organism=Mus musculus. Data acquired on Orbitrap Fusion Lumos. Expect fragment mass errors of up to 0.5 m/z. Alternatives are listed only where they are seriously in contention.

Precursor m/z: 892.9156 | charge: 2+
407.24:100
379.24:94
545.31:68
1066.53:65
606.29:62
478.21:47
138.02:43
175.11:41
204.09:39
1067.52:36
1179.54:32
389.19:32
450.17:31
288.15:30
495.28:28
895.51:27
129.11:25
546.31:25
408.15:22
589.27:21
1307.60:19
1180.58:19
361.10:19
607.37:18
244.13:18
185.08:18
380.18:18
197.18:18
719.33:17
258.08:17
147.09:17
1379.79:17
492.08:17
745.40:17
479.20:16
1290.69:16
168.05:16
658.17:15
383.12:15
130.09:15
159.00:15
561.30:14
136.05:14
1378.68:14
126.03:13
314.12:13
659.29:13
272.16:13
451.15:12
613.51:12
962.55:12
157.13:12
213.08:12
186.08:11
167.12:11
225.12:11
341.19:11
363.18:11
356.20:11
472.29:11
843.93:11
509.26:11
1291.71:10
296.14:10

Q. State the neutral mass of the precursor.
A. It is 1783.817 Da, since (m/z − 1.00728) × 2 gives that value.

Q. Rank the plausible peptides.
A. (-nh3)-QASHAQLGDAYDQEIR
Estimated confidence: secure

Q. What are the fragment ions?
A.
136.05	Imm-Y
157.13	y1-H2O
175.11	y1
288.15	y2
379.24	a4
389.19	b4-H2O
407.24	b4
408.15	b4 isotope
450.17	a5
478.21	b5
479.20	b5 isotope
545.31	y4
546.31	y4 isotope
589.27	b6-NH3
606.29	b6
607.37	b6 isotope
719.33	b7
962.55	b10
1066.53	y9
1067.52	y9 isotope
1179.54	y10
1180.58	y10 isotope
1307.60	y11
1378.68	y12

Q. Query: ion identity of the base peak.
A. The peak at m/z 407.24 is assigned to b4, which represents the first 4 residues (QASH), charge 1+.

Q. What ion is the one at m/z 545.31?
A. For m/z 545.31, the assignment is y4: the last 4 residues (QEIR), charge 1+.

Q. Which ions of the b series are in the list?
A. b4, b5, b6, b7 and b10.